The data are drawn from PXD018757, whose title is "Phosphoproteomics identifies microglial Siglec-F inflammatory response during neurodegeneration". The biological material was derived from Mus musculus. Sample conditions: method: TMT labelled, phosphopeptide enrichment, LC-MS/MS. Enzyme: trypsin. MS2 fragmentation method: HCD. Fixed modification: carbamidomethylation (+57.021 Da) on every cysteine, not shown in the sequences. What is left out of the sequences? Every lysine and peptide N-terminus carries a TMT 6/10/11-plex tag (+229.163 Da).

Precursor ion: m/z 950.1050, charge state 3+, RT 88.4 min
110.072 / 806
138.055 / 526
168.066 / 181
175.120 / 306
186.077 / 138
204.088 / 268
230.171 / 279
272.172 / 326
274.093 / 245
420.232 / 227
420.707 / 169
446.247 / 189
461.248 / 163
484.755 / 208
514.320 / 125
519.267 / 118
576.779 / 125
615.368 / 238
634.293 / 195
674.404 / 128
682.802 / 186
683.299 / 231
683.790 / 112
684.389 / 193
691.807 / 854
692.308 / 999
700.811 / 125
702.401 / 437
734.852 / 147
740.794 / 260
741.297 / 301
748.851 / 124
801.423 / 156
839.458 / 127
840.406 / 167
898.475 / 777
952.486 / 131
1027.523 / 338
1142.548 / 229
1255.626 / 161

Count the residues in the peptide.
It has 24 residues.

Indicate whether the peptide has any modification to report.
The answer is yes: phosphorylation on S8.

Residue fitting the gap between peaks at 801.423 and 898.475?
With a residue mass of 97.053, proline (P) matches the gap of 97.052.

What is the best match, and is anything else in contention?
GLNTSHES(ph)DDDILDEPSGPVGTQR
Confidence in the match: confident, 99%

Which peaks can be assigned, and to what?
110.072: H immonium; 175.120: y1; 230.171: intact tag; 420.232: b6++; 461.248: y4; 484.755: b7++; 514.320: b3; 519.267: b8-H3PO4++; 576.779: b9-H3PO4++; 615.368: b4; 634.293: b10-H3PO4++; 674.404: a5; 684.389: b5-H2O; 691.807: b11-H3PO4++; 692.308: b11-H3PO4++ isotope; 702.401: b5; 740.794: b11++; 741.297: b11++ isotope; 801.423: y8; 839.458: b6; 898.475: y9; 1027.523: y10; 1142.548: y11; 1255.626: y12

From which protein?
Rho guanine nucleotide exchange factor 16 (Arhgef16, Q3U5C8), residues 227 to 250.